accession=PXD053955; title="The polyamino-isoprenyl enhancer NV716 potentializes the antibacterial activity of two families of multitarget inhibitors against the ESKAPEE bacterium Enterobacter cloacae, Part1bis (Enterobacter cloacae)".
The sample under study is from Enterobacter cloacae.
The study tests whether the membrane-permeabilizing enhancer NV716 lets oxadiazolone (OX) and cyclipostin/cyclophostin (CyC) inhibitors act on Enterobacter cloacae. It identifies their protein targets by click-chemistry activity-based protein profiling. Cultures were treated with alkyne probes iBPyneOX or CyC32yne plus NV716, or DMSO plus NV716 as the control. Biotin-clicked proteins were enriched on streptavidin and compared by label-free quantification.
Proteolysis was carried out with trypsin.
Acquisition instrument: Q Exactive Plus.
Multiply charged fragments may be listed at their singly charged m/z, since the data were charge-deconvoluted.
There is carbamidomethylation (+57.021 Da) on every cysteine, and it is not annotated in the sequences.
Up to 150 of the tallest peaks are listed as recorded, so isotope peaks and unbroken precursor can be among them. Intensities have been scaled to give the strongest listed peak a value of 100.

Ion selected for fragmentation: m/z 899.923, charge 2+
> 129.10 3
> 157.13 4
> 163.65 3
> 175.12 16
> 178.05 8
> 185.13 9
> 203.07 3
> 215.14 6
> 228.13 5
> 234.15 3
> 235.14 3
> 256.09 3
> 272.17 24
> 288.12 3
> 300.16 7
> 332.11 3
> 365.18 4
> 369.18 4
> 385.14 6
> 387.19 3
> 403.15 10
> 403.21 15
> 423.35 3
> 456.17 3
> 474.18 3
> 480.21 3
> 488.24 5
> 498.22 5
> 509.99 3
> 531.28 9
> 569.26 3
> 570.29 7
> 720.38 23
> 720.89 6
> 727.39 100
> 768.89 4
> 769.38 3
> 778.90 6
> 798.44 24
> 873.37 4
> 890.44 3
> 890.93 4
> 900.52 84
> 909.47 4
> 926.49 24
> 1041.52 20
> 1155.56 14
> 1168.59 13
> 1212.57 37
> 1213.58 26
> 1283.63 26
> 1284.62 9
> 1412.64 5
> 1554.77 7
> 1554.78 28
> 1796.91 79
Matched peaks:
a2: 157.13
y1: 175.12
b2: 185.13
internal-DS: 203.07
internal-VQ: 228.13
y2: 272.17
internal-SEA: 288.12
b3: 300.16
internal-DSE: 332.11
b4-H2O: 369.18
b4: 387.19
internal-ADSE: 403.15
y3: 403.21
b5-H2O: 498.22
y4: 531.28
b6-H2O: 569.26
y6: 727.39
y7: 798.44
b9: 873.37
y8-NH3: 909.47
y8: 926.49
y9: 1041.52
y10: 1155.56
y11: 1212.57
y11 isotope: 1213.58
y12: 1283.63
y12 isotope: 1284.62
y13: 1412.64
Sequence: LADSEAGNDQAPVQMPR - secure, 99%
Modified residues: none
Calculated mass: 1797.8316 Da
Share of listed intensity explained: 56%